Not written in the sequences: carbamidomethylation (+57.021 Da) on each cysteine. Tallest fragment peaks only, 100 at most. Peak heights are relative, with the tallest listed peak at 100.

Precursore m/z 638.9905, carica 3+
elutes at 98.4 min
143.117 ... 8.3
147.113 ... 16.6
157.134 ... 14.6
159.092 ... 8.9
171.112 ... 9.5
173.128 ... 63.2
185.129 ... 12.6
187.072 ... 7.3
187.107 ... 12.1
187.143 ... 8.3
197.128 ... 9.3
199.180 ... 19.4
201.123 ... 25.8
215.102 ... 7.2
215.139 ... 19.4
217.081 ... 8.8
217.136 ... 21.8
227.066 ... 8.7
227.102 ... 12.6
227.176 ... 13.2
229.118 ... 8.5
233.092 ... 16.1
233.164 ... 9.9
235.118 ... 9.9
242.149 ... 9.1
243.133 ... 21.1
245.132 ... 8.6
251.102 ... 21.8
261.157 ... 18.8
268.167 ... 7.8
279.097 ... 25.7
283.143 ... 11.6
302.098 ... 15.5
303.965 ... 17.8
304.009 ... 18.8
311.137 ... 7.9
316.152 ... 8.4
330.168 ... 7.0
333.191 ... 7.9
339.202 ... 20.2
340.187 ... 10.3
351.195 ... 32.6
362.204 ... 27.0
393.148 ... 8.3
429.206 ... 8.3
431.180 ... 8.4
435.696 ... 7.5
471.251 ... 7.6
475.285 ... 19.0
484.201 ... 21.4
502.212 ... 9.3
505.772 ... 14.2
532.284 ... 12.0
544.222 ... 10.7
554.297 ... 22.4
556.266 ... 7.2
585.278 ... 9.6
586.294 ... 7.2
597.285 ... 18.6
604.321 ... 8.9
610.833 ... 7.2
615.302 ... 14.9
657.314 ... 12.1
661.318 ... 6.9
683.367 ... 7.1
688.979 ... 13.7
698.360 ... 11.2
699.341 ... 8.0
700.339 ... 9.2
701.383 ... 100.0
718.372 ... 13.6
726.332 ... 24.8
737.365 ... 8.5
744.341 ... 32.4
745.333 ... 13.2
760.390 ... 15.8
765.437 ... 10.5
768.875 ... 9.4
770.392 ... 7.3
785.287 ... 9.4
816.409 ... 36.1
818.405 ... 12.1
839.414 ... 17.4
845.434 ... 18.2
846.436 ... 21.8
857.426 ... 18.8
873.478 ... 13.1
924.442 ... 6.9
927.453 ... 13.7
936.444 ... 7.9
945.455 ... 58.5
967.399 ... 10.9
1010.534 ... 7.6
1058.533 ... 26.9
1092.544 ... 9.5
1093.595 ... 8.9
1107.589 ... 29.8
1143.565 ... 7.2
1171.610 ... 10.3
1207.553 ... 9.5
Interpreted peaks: y1 (147.113) | internal AL-CO (157.134) | a2 (173.128) | internal AL (185.129) | internal DA (187.072) | internal LT-CO (187.143) | internal LT-H2O (197.128) | internal LI-CO (199.180) | b2 (201.123) | internal LT (215.139) | internal PE (227.102) | internal LI (227.176) | internal LD (229.118) | internal LE (243.133) | y2 (261.157) | internal DDA (302.098) | b3 (316.152) | internal PEL (340.187) | y6^2 (351.195) | y3 (362.204) | b4 (431.180) | y4 (475.285) | b5-H2O (484.201) | b5 (502.212) | b6-H2O (597.285) | y5 (604.321) | b6 (615.302) | y6-H2O (683.367) | y12-H2O^2 (698.360) | y6 (701.383) | b7-H2O (726.332) | b7 (744.341) | y7 (816.409) | b8-H2O (839.414) | b8 (857.426) | y8-H2O (927.453) | y8 (945.455) | y9 (1058.533) | y10 (1171.610)
Possible peptides:
- SLDDALELIEDPELTNK, 0.99
Modified residues: none
Elemental formula: C82H135N19O33
Calculated monoisotopic mass: 1913.9470 Da
Intensity explained: 54%
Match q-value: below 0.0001
Species: Bos taurus

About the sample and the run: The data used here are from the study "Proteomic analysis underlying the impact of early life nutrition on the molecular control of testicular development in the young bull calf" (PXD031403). The sample originates from Bos taurus. Digestion enzyme: trypsin. Mass spectrometer Q Exactive, fragmentation HCD.